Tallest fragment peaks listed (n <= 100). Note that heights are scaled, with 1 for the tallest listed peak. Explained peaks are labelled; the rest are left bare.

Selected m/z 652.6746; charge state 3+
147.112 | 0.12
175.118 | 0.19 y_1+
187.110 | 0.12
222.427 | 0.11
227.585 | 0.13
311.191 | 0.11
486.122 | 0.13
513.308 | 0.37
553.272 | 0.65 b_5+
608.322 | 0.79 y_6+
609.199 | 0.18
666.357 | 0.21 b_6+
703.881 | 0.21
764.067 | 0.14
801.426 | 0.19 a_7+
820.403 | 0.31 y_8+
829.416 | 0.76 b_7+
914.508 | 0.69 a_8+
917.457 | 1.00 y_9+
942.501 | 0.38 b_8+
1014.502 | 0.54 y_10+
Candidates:
#1 RPPSDLYLPPPDHGAPAR (90%)
Theoretical neutral mass: 1955.0013 Da
Matched intensity: 78%
Bonds covered: 8 of 17
Protein match: Nuclear receptor corepressor 2 (NCOR2, Q9Y618)
Organism: Homo sapiens
Order not shown by the fragments: R1-D5, P11-D12, H13-A17

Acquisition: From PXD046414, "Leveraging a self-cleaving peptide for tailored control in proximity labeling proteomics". Derived from Homo sapiens. Sample conditions: material: cells; extract: streptavidin pull-down of biotinylated proteins. Enzyme: trypsin. The mass spectrometer used for acquisition was Q Exactive HF. Note that fragments of known charge are reported as if singly charged.